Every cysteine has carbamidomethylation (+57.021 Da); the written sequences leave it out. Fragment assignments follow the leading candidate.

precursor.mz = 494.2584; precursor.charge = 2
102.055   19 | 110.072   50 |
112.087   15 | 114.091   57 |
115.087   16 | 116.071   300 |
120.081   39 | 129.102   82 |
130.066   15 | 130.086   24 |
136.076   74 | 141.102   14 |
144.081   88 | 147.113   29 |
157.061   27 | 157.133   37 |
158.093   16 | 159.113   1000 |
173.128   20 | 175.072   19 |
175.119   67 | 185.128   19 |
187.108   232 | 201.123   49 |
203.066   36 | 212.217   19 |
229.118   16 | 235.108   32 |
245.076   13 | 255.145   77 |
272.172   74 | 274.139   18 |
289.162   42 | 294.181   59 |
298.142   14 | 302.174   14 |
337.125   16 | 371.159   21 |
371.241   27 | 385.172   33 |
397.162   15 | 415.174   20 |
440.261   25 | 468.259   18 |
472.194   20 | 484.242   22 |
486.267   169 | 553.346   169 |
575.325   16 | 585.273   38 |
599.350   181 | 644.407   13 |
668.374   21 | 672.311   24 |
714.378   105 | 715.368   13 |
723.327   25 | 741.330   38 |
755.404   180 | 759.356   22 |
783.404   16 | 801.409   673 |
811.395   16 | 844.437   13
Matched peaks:
175.119 y1
272.172 y2
371.241 y3
486.267 y4
599.350 y5
714.378 y6
801.409 y7
187.108 b2
274.139 b3
158.093 y1-NH3
255.145 y2-NH3
468.259 y4-H2O
783.404 y7-H2O
371.159 b4-H2O
484.242 b5-H2O
159.113 a2
175.072 int SD-CO
201.123 int DL-CO
203.066 int SD
229.118 int DL
112.087 imm R-NH3
Plausible peptides: {"SVSDLS(fo)VPR": "90%"}
Elemental formula: C41H70N12O16 | Monoisotopic mass: 986.5033 Da | Matched intensity: 61% | Bonds covered: 7 of 8 | Neutral mass: 986.502 Da | Residues whose order the peaks leave open: S1-V2

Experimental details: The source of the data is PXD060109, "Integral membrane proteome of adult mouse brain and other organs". The sample originates from Mus musculus. Peptides were generated by digestion with trypsin.